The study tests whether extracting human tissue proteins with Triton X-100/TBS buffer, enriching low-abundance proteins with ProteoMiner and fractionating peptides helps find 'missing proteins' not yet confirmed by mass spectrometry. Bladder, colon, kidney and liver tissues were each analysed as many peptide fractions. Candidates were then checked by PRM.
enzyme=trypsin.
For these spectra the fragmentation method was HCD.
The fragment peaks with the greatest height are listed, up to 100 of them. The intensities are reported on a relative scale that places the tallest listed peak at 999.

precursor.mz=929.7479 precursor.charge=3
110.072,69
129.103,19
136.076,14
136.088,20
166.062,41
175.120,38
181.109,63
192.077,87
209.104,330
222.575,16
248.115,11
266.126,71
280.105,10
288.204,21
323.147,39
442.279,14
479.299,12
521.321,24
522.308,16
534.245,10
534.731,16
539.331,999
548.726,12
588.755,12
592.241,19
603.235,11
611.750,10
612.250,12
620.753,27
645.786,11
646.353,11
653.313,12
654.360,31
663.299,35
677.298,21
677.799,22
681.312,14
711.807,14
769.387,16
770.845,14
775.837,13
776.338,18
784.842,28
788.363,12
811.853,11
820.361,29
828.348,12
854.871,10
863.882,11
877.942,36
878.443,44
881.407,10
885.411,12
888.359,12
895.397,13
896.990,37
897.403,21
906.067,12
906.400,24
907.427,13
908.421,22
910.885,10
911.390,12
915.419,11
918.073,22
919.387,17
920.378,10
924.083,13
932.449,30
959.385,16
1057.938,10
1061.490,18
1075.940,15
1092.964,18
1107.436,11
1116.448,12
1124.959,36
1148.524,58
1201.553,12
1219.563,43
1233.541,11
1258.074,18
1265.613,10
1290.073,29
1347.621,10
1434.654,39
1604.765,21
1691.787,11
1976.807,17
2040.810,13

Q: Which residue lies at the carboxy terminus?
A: Arginine [R].

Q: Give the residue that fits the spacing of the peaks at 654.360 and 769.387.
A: Subtraction gives 115.027, which matches the residue mass of aspartate (D) (115.027).

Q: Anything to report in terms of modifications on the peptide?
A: Yes. Modification list: oxidation on M8.

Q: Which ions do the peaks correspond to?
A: 110.07 -> imm H | 136.08 -> imm Y | 175.12 -> y1 | 181.11 -> a2 | 209.10 -> b2 | 248.12 -> b3-H2O | 266.13 -> b3 | 288.20 -> y2 | 323.15 -> b4 | 442.28 -> y4 | 522.31 -> y5-NH3 | 534.25 -> b6 | 539.33 -> y5 | 548.73 -> b10(2+) | 592.24 -> b11(2+) | 611.75 -> b12-H2O(2+) | 612.25 -> b12-H2O(2+)+i | 620.75 -> b12(2+) | 653.31 -> a7 | 654.36 -> y6 | 663.30 -> b7-H2O | 677.30 -> b13(2+) | 677.80 -> b13(2+)+i | 681.31 -> b7 | 711.81 -> b14-H2O(2+) | 769.39 -> y7 | 775.84 -> b15-H2O(2+) | 776.34 -> b15-H2O(2+)+i | 784.84 -> b15(2+) | 811.85 -> b16-NH3(2+) | 820.36 -> b16(2+) | 828.35 -> b8 | 854.87 -> b17-H2O(2+) | 863.88 -> b17(2+) | 906.07 -> y25(3+) | 906.40 -> y25(3+)+i | 908.42 -> prec-CH4SO(3+) | 915.42 -> y8-NH3 | 919.39 -> b18-H2O(2+) | 932.45 -> y8 | 959.39 -> b9 | 1061.49 -> y9 | 1116.45 -> b21-NH3(2+) | 1124.96 -> b21(2+) | 1148.52 -> y10 | 1201.55 -> y11-H2O | 1219.56 -> y11 | 1258.07 -> y24-CH4SO(2+) | 1290.07 -> y24(2+) | 1347.62 -> y12 | 1434.65 -> y13 | 1604.77 -> y15 | 1691.79 -> y16

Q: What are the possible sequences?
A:
  AHGGPNFM(ox)MHSGISQASEYDDPPGLR (90%)
  AHGGPNFMM(ox)HSGISQASEYDDPPGLR (5%)
These differ only in where the modification sits.